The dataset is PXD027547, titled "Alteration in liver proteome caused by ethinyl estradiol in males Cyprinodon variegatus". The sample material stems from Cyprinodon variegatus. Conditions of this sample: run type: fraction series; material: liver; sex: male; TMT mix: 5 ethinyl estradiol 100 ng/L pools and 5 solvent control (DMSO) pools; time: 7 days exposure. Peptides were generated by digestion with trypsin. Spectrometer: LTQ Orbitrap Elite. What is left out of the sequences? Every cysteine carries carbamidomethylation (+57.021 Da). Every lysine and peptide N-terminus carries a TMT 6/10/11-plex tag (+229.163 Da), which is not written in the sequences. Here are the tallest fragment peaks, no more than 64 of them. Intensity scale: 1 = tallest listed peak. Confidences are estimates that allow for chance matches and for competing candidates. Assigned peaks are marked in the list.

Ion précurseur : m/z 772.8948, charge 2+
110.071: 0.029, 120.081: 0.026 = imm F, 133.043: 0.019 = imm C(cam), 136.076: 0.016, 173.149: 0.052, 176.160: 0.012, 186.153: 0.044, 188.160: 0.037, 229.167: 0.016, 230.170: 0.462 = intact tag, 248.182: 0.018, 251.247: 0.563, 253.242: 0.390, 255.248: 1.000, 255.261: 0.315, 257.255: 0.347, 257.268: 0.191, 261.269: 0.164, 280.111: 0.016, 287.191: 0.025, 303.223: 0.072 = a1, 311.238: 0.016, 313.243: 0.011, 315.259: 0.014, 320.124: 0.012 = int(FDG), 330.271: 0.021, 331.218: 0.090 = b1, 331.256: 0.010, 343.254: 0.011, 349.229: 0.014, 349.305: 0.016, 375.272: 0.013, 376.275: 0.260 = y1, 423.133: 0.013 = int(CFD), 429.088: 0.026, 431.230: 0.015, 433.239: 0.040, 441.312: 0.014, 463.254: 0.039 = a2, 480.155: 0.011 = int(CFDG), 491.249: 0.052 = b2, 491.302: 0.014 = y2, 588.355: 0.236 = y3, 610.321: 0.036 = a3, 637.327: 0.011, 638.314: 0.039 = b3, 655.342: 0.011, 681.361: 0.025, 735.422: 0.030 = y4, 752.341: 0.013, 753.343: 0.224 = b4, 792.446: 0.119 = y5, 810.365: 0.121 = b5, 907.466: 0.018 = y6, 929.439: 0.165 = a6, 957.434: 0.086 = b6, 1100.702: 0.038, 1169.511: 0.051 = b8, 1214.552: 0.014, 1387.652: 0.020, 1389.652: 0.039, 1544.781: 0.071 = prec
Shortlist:
1) TCFDGFPDK (prob. 0.99)
Chemical formula: C64[13C]8H107N13[15N]2O20S
Error: +0.3 ppm
Explained intensity: 38%
Species: Cyprinodon variegatus
Observed mass: 1543.775 Da